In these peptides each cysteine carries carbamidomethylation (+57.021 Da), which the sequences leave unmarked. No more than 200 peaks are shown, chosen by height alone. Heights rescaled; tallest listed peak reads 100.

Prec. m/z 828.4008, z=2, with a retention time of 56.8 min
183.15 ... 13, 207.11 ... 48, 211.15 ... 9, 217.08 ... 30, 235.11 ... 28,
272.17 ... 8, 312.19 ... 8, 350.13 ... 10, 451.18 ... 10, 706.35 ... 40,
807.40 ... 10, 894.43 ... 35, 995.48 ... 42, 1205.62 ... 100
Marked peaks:
272.17  y_2 +PR
706.35  y_6
807.40  y_7 +T
894.43  y_8 +S
995.48  y_9 +T
1205.62  y_11 +PL
235.11  b_2 +SF
350.13  b_3 +D
451.18  b_4 +T
207.11  a_2
183.15  internal-PL-CO
211.15  internal-PL
217.08  internal-DT
Top candidate: SFDTPLTSTPSSYPR (confidence 0.99)
Modified residues: none
Molecular formula: C73H110N18O26
Calculated monoisotopic mass: 1654.7839 Da
Precursor mass error: +1.9 ppm
Explained intensity: 98%
Backbone bonds with an ion: 8 of 14
Order not shown by the fragments: S1-F2, P5-L6, P10-Y13, P14-R15

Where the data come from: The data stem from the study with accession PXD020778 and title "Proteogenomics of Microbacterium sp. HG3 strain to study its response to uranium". The biological source of the sample is Microbacterium sp. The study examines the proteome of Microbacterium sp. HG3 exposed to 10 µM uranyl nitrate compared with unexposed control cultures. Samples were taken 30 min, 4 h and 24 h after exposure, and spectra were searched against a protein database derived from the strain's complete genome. Sample details: strain: HG3. The proteins had been digested by trypsin. Instrument | Q Exactive HF.